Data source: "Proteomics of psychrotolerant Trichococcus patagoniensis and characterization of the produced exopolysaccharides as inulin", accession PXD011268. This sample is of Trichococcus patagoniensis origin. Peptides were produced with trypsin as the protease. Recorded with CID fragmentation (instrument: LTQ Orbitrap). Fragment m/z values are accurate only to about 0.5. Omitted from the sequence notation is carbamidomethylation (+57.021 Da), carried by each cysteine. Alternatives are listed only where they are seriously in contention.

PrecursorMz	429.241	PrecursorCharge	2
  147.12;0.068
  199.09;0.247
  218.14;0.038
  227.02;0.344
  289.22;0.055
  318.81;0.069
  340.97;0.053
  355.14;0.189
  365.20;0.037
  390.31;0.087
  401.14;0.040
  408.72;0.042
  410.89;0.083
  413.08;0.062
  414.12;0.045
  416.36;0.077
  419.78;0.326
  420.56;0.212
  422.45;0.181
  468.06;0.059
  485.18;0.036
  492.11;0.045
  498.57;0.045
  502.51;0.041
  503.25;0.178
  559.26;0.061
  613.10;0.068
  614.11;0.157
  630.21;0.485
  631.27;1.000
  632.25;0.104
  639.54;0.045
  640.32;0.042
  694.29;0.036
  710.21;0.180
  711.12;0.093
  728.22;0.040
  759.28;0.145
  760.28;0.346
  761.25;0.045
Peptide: PEQITAAK - 0.99
Modifications: none; Formula: C37H64N10O13; Theoretical neutral mass: 856.4654 Da; Share of listed intensity explained: 57%; Bonds covered: 7 of 7; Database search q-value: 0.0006; Taxon: Trichococcus patagoniensis; Neutral mass: 856.467 Da; Order taken from the database: none
Explained peaks:
147.12: y1
218.14: y2
289.22: y3
390.31: y4
503.25: y5
631.27: y6
760.28: y7
227.02: b2
355.14: b3
468.06: b4
485.18: y5-H2O
694.29: b7-NH3
199.09: a2
419.78: p-H2O++
632.25: y6 M+1
761.25: y7 M+1